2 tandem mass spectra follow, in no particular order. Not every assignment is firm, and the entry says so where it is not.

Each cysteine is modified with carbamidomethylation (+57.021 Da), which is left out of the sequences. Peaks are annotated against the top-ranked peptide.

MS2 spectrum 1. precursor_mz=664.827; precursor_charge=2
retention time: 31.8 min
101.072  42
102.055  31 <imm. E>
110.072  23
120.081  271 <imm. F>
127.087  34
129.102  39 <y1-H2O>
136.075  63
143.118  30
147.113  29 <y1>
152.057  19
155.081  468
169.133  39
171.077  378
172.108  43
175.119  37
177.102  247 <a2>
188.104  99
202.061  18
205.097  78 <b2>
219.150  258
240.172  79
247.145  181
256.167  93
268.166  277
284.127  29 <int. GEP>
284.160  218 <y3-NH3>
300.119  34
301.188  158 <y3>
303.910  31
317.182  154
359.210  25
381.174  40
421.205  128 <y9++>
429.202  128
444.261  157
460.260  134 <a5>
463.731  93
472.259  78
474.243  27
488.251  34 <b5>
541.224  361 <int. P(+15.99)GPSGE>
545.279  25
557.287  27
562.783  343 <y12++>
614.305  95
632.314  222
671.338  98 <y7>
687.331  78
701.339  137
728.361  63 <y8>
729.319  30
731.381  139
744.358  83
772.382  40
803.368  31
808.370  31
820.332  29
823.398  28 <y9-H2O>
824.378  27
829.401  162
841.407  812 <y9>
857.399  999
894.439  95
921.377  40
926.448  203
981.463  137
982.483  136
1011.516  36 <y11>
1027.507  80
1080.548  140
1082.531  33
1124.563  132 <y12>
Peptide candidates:
  GFP(+15.99)GLP(+15.99)GPSGEPGK (toss-up, 50%)
  GFP(+15.99)GLPGPSGEP(+15.99)GK (long shot, 20%)

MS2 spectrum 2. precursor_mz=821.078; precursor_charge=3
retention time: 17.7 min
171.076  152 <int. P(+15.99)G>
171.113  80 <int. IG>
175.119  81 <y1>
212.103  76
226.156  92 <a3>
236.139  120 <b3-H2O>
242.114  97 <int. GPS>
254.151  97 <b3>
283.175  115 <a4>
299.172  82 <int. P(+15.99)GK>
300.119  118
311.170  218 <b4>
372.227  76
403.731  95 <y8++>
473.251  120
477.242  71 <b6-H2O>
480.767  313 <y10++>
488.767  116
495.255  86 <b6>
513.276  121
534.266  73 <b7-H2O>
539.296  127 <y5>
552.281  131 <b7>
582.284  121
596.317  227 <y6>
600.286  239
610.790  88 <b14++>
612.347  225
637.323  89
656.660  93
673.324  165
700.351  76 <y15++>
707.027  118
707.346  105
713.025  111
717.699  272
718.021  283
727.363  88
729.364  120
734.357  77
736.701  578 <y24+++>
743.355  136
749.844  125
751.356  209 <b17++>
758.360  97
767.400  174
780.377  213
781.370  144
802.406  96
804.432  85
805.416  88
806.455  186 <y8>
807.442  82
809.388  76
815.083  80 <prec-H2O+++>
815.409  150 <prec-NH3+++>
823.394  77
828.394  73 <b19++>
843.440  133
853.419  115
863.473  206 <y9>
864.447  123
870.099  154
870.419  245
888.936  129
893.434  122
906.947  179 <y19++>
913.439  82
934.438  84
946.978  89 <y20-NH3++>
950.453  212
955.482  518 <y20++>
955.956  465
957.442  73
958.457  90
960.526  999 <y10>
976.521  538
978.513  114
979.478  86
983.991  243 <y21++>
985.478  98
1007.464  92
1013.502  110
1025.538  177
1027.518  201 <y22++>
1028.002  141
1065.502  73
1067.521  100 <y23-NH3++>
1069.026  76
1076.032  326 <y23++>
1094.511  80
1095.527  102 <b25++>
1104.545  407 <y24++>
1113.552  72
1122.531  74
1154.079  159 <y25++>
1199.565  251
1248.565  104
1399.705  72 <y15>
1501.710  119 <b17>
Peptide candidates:
  GPVGPSGPP(+15.99)GKDGTSGHPGPIGPP(+15.99)GPR (likely, 65%)

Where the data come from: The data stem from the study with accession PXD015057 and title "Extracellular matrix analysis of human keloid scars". Sampled organism(s): Homo sapiens. Proteins were subjected to digestion with trypsin. Instrument for these spectra: Q Exactive.